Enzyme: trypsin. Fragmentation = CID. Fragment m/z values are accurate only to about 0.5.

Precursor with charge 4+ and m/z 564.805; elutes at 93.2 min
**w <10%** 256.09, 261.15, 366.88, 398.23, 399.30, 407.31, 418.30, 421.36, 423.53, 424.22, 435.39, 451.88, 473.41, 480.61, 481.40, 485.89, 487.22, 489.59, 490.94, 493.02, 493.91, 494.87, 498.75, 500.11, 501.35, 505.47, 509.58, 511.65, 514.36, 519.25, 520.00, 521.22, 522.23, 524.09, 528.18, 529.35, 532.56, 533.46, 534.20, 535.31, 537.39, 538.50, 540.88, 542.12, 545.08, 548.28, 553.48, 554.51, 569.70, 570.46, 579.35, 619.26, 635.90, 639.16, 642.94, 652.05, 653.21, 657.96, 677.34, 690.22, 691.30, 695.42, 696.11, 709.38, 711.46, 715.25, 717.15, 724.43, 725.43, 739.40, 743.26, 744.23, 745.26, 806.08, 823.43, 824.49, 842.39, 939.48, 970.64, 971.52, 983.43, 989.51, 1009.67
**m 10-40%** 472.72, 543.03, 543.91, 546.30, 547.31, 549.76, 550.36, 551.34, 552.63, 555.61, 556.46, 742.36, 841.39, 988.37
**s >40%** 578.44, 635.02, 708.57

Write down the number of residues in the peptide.
Peptide length = 21 residues.

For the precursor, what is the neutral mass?
Evaluating 4 × (m/z − 1.00728) gives 2255.191 Da.

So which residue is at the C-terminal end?
Lysine, i.e. K.

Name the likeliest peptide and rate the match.
IGNGLDDGVFLGPVIREDNKK
ID confidence: high

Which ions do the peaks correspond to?
708.57 -> y12(2+); 578.44 -> y10(2+); 635.02 -> y11(2+); 472.72 -> y12(3+); 549.76 -> y9(2+); 841.39 -> b9; 988.37 -> b10; 551.34 -> b11(2+); 742.36 -> b8; 823.43 -> b9-H2O; 989.51 -> b10 M+1; 743.26 -> b8 M+1; 842.39 -> b9 M+1

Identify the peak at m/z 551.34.
The peak at m/z 551.34 belongs to b11(2+), i.e. the first 11 residues (IGNGLDDGVFL), charge 2+.

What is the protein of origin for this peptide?
Malonate-semialdehyde dehydrogenase (iolA, P42412), residues 313 to 333.

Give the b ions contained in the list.
b8, b9, b10 and b11.

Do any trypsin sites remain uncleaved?
It contains 2, located after R16 and K20.